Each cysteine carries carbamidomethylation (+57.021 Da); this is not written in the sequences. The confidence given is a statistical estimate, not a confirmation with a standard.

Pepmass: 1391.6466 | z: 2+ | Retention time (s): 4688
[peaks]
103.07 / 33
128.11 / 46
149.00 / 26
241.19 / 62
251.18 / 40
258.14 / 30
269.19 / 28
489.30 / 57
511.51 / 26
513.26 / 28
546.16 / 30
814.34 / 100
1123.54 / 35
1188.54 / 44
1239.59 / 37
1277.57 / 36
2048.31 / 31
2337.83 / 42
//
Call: [Acetyl]-LLEDGEDFNLGDALDSSNSMQTIQK
ID confidence: uncertain, 40%
Observed mass: 2781.279 Da
Fragment annotation: 128.11: a1, 241.19: a2, 251.18: b2-H2O, 258.14: y2-NH3, 269.19: b2, 489.30: y4, 513.26: b4, 814.34: b7, 1123.54: y10, 1188.54: b10

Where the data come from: This sample is of Homo sapiens origin. Sample details: run type: fraction series; material: kidney cortex biopsy, pooled; fraction: gel slice 14. The proteins were cleaved with trypsin. The data come from Q Exactive HF.